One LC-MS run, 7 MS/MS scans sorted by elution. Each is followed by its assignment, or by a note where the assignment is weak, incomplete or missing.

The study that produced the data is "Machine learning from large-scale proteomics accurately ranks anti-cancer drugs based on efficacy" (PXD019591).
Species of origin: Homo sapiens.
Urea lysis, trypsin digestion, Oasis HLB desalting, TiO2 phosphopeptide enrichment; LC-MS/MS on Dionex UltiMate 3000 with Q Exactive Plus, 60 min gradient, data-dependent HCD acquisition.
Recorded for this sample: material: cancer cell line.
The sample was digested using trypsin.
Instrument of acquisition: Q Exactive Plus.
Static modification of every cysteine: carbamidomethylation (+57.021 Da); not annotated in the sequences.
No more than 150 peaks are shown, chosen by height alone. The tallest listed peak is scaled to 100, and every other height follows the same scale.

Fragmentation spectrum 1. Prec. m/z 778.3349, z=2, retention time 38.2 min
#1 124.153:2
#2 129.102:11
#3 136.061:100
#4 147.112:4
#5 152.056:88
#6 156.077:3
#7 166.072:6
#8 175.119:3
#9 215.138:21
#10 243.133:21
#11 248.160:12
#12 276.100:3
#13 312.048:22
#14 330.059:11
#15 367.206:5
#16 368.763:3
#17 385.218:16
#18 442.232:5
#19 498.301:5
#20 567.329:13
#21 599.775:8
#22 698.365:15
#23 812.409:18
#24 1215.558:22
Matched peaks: 147.112 is y1; 248.160 is y2; 385.218 is y3; 498.301 is y4; 243.133 is b2; 129.102 is y1-18; 367.206 is y3-18; 698.365 is y6-98; 812.409 is y7-98; 1215.558 is y11-98; 215.138 is a2; 276.100 is internal SGM
First choice: LESGMQNMS[Phospho]IHTK (99%)

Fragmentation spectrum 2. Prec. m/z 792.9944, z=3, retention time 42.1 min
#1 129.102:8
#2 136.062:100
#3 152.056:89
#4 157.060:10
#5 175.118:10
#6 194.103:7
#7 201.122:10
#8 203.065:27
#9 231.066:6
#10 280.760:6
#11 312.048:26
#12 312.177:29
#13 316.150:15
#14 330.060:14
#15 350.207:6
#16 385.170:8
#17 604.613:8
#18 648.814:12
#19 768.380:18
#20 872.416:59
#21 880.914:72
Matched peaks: 175.118 is y1; 312.177 is y2; 872.416 is y8; 648.814 is y12(2+); 203.065 is b2; 316.150 is b3; 768.380 is y15-98(2+); 385.170 is b4-18
First choice: SDLSSSS[Phospho]GS[Phospho]LSLSHGSSSLEHR (20%); alternatively SDLS[Phospho]SSSGS[Phospho]LSLSHGSSSLEHR (15%); alternatively SDLSSS[Phospho]SGS[Phospho]LSLSHGSSSLEHR (10%); alternatively SDLSS[Phospho]SSGS[Phospho]LSLSHGSSSLEHR (10%)

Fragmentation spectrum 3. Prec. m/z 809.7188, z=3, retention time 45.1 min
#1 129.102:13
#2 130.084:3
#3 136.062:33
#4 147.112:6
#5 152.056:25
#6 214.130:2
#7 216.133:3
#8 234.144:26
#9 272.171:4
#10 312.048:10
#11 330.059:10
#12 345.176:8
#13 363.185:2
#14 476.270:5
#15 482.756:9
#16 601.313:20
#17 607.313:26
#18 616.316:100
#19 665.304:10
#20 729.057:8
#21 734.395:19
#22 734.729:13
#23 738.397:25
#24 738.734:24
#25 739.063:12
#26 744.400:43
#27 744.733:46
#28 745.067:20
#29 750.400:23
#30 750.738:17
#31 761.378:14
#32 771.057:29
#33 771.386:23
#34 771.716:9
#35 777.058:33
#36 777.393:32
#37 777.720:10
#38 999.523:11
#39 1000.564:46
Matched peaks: 147.112 is y1; 234.144 is y2; 363.185 is y3; 476.270 is y4; 1000.564 is y9; 761.378 is y13(2+); 214.130 is b2; 129.102 is y1-18; 130.084 is y1-17; 216.133 is y2-18; 345.176 is y3-18; 482.756 is b9-98(2+); 665.304 is b12-98(2+); 777.058 is p-98(3+); 777.393 is p-98(3+) 13C
First choice: GRLPNNSS[Phospho]RPST[Phospho]PTINVLESK (25%); alternatively GRLPNNS[Phospho]SRPST[Phospho]PTINVLESK (25%); alternatively GRLPNNSS[Phospho]RPS[Phospho]TPTINVLESK (15%); alternatively GRLPNNS[Phospho]SRPS[Phospho]TPTINVLESK (15%)

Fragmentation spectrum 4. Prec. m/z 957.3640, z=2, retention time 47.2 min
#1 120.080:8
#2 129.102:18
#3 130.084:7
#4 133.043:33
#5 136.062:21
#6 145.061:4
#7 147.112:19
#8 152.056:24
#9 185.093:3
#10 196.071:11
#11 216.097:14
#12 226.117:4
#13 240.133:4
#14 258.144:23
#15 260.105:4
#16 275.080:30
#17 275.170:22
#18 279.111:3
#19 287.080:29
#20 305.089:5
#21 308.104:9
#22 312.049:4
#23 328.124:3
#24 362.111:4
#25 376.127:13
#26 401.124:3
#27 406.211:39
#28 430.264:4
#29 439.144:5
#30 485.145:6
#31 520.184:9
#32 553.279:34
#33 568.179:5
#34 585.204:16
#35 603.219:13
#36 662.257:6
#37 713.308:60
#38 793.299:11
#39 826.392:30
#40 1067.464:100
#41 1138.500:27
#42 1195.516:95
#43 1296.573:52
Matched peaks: 147.112 is y1; 275.170 is y2; 406.211 is y3; 553.279 is y4; 713.308 is y5; 826.392 is y6; 145.061 is b2; 305.089 is b3; 520.184 is b5; 129.102 is y1-18; 130.084 is y1-17; 258.144 is y2-17; 1067.464 is y9-98; 1138.500 is y10-98; 1195.516 is y11-98; 1296.573 is y12-98; 287.080 is b3-18; 401.124 is b4-18; 603.219 is b6-18; 216.097 is internal NT; 260.105 is internal MQ; 275.080 is internal CN; 308.104 is internal CF; 362.111 is internal SCN; 376.127 is internal CNT; 439.144 is internal CFM; 120.080 is imm. F; 133.043 is imm. C(cam)
First choice: GSCNTTGAGS[Phospho]DICFMQK (99%)

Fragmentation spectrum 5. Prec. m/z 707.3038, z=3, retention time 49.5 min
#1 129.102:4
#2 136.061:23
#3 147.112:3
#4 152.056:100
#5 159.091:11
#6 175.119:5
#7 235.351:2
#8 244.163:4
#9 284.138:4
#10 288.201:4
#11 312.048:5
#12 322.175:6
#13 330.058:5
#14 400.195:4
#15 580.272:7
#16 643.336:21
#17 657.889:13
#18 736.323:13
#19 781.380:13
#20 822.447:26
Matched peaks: 175.119 is y1; 288.201 is y2; 643.336 is y5; 322.175 is y5(2+); 580.272 is b5; 400.195 is y7-98(2+); 736.323 is b7-18; 159.091 is imm. W
First choice: EAEHLSSPWGESS[Phospho]PEELR (45%); alternatively EAEHLSS[Phospho]PWGESSPEELR (25%); alternatively EAEHLSSPWGES[Phospho]SPEELR (15%); alternatively EAEHLS[Phospho]SPWGESSPEELR (5%)

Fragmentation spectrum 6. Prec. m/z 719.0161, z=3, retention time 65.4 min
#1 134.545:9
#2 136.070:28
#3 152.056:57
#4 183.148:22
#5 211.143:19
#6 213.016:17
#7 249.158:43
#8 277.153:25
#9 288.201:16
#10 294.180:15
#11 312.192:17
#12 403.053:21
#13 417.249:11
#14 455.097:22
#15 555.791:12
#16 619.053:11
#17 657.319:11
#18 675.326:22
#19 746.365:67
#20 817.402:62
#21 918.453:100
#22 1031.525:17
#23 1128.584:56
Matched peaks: 288.201 is y2; 675.326 is y5; 746.365 is y6; 817.402 is y7; 918.453 is y8; 1031.525 is y9; 1128.584 is y10; 277.153 is b2; 657.319 is y5-18; 555.791 is y10-18(2+); 249.158 is a2; 183.148 is internal PL-28; 211.143 is internal PL; 294.180 is internal PLT-18; 312.192 is internal PLT
First choice: YLLSQSS[Phospho]PAPLTAAEEELR (65%); alternatively YLLSQS[Phospho]SPAPLTAAEEELR (20%); alternatively YLLS[Phospho]QSSPAPLTAAEEELR (15%)

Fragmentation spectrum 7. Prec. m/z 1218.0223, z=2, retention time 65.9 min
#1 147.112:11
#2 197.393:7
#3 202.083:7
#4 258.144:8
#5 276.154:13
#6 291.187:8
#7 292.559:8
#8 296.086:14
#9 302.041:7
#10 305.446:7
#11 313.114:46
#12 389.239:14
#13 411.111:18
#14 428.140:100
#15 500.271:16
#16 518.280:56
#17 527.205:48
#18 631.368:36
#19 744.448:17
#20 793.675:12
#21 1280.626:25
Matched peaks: 147.112 is y1; 276.154 is y2; 389.239 is y3; 518.280 is y4; 631.368 is y5; 744.448 is y6; 1280.626 is y10; 258.144 is y2-18; 500.271 is y4-18; 313.114 is b3-98; 428.140 is b4-98; 527.205 is b5-98; 202.083 is internal NS
First choice: S[Phospho]NEDVNSSELDEEYLIELEK (95%)